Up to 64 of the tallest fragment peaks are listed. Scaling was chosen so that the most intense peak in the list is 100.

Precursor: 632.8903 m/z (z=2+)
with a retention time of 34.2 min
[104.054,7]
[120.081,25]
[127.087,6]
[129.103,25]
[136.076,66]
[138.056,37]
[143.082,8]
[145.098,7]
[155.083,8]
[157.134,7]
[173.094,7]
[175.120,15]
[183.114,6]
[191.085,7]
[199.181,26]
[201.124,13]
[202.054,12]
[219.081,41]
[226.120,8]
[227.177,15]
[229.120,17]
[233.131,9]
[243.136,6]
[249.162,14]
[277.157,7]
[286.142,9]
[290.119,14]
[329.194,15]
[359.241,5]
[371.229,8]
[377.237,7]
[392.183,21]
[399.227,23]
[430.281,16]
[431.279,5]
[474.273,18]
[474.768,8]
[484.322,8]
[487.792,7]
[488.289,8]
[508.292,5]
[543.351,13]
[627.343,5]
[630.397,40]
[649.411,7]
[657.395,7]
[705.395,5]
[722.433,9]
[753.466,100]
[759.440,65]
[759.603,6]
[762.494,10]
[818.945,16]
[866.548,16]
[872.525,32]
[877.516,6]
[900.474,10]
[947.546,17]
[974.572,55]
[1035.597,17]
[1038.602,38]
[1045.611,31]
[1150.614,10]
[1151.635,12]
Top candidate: LLGDLPLTLPGR
Certainty: high
Formula: C58H101N15O16
Mass error: +8.7 ppm
Matched intensity: 25%
Cleavages seen: 5 of 11
Protein: DegT/DnrJ/EryC1/StrS aminotransferase family (DEACI_0259, A0A8S0VVJ4)
Protein positions: 263-274
Peak labels: y1 = 175.120, a2 = 199.181, b2 = 227.177, int. LGD = 286.142, y3 = 329.194, a4 = 371.229, y7++ = 377.237, b4 = 399.227, y7 = 753.466, y8 = 866.548, y10 = 1038.602
Probable co-eluting peptide: LDYLESLALAR/2 at m/z 632.35, with b2 = 229.120, y3 = 359.241, b3 = 392.183, y4 = 430.281, y6 = 630.397, y7 = 759.440, y8 = 872.525, y10 = 1150.614

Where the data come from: Taxonomy: Acididesulfobacillus acetoxydans. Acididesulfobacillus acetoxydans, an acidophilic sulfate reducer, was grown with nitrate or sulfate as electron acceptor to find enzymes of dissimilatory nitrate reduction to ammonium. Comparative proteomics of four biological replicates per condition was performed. Recorded for this sample: strain: DSM 29876; material: cells; medium: anoxic basal medium with glycerol and yeast extract; time: mid-exponential phase; treatment: nitrate as electron acceptor (20 mM nitrate). Proteins were proteolysed with trypsin. Instrument: Orbitrap Exploris 480 (fragmentation by HCD).